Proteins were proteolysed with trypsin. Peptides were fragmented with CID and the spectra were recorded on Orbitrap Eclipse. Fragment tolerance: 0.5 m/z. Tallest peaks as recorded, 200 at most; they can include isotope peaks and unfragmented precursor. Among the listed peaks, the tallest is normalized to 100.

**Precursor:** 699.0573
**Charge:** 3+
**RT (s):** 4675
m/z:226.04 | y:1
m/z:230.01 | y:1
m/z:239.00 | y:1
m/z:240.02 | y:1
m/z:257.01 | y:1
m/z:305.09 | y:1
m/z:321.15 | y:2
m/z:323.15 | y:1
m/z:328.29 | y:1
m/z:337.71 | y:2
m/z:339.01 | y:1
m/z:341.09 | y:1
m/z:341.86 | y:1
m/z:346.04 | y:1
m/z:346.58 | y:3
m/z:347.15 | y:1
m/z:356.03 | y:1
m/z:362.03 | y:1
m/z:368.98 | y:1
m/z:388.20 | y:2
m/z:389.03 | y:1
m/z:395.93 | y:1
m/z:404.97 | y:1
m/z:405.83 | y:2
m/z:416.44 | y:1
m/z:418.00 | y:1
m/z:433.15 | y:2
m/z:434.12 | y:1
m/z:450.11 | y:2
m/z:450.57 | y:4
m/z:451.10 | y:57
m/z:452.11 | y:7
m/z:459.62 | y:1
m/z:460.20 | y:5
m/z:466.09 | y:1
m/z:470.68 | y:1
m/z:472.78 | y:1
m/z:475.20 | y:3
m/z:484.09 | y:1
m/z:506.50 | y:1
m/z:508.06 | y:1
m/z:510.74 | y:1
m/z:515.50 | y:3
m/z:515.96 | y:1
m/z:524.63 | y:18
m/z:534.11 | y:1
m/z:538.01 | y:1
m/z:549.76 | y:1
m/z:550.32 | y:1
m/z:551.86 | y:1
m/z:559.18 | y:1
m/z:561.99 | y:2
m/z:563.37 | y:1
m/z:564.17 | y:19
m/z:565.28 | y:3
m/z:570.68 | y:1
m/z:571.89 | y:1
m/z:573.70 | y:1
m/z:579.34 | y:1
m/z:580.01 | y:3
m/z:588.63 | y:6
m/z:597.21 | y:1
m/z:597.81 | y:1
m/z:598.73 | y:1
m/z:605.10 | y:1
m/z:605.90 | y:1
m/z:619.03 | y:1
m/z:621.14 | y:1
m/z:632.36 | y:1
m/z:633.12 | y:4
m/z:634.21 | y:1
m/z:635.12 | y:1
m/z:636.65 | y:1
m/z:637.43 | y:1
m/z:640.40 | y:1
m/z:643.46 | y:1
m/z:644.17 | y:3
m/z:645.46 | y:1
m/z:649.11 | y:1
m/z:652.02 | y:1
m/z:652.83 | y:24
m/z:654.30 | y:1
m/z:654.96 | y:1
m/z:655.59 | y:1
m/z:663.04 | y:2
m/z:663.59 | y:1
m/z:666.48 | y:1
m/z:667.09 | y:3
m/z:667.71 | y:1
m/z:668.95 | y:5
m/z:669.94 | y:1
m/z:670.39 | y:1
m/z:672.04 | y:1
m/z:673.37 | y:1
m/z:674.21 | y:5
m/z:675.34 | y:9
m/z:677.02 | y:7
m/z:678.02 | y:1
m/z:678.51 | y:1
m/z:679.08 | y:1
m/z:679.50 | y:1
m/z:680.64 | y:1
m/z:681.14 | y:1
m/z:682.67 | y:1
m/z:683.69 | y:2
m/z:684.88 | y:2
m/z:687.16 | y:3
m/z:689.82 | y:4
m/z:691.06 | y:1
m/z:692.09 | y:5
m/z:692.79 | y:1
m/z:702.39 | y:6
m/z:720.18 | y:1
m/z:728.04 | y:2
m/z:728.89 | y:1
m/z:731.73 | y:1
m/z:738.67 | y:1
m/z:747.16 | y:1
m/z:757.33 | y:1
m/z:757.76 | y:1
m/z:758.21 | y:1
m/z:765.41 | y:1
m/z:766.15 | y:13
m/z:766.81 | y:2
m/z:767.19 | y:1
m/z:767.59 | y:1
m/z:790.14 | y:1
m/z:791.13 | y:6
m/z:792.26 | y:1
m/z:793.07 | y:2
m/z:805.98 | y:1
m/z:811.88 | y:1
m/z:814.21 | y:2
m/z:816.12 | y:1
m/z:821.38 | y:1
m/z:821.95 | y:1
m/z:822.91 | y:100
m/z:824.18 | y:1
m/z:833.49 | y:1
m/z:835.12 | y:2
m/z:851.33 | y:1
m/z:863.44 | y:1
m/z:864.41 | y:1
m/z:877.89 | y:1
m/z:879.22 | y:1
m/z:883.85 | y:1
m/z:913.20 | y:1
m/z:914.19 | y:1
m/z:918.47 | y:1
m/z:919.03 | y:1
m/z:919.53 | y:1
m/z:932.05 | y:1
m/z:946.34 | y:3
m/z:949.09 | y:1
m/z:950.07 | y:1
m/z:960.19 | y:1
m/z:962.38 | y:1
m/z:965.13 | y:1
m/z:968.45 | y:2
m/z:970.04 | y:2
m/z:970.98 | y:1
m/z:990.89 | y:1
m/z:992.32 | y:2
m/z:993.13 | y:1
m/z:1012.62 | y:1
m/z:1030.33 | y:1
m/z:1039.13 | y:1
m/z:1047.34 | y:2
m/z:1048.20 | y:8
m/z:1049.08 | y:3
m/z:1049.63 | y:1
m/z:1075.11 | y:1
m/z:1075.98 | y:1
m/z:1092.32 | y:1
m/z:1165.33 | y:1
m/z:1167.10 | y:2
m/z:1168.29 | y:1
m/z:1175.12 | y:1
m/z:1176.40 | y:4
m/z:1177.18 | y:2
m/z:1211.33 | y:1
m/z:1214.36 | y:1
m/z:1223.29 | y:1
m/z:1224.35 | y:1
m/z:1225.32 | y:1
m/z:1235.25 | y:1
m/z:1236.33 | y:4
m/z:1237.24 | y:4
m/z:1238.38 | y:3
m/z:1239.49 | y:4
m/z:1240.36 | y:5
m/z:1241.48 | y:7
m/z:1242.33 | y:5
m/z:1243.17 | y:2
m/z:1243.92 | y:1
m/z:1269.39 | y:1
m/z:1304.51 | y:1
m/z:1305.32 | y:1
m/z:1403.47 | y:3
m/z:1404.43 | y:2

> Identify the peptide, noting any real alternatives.
(tmtpro)-QEASDNVQQVQIK(tmtpro)
Match confidence: high

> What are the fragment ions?
346.58 [y3 2+]; 451.10 [y1]; 452.11 [y1 iso1]; 460.20 [y5 2+]; 475.20 [b6 2+]; 524.63 [b7 2+ or y6 2+]; 561.99 [b2]; 564.17 [y2]; 565.28 [y2 iso1]; 588.63 [b8 2+]; 633.12 [b3]; 634.21 [b3 iso1]; 652.83 [b9 2+]; 674.21 [y3-H2O]; 675.34 [y3-NH3]; 766.15 [b11 2+]; 791.13 [y4]; 792.26 [y4 iso1]; 822.91 [b12 2+]; 1048.20 [b7]; 1049.08 [b7 iso1]; 1176.40 [b8]; 1403.47 [b10]; 1404.43 [b10 iso1]

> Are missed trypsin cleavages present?
No.

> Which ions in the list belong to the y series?
y1, y2, y3, y4 and y5.